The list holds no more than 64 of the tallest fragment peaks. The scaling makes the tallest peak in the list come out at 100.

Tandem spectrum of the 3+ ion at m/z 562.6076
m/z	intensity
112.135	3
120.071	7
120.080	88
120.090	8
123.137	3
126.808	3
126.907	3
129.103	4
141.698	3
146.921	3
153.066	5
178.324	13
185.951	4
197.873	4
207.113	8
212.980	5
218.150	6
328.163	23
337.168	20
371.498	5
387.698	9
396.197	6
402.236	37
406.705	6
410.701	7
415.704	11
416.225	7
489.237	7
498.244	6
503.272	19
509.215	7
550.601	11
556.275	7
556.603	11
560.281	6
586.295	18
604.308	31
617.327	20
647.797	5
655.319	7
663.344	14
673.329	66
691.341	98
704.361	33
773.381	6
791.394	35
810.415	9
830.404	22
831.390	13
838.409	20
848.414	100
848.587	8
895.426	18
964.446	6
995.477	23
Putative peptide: RTASSTSFGSSNTPSAK (high)
Elemental formula: C68H112N22O28; Precursor error: -0.4 ppm; Explained intensity: 80%; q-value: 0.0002
Matched peaks:
112.135	3	none
120.071	7	none
120.080	88	imm F
120.090	8	none
123.137	3	none
126.808	3	none
126.907	3	none
129.103	4	y1-H2O
141.698	3	none
146.921	3	none
153.066	5	none
178.324	13	none
185.951	4	none
197.873	4	none
207.113	8	none
212.980	5	none
218.150	6	y2
328.163	23	none
337.168	20	b7-H2O²⁺
371.498	5	none
387.698	9	none
396.197	6	y8²⁺
402.236	37	y4
406.705	6	none
410.701	7	b8-H2O²⁺
415.704	11	y9-H2O²⁺
416.225	7	b4
489.237	7	y10-H2O²⁺
498.244	6	y10²⁺
503.272	19	none
509.215	7	none
550.601	11	none
556.275	7	none
556.603	11	precursor-H2O³⁺
560.281	6	none
586.295	18	b6-H2O
604.308	31	b6
617.327	20	y6
647.797	5	none
655.319	7	none
663.344	14	a7
673.329	66	b7-H2O
691.341	98	b7
704.361	33	y7
773.381	6	y8-H2O
791.394	35	y8
810.415	9	a8
830.404	22	y9-H2O
831.390	13	y9-NH3
838.409	20	b8
848.414	100	y9
848.587	8	none
895.426	18	b9
964.446	6	b10-H2O
995.477	23	y10

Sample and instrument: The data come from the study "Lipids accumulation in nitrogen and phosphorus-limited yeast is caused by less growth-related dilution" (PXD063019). Organisms in this study: Yarrowia lipolytica and Rhodotorula toruloides. Experimental condition: strain: IFO0880; material: cells; method: label-free data-dependent acquisition, Orbitrap Fusion Lumos. Cleavage enzyme: trypsin. Ion dissociation was performed by HCD.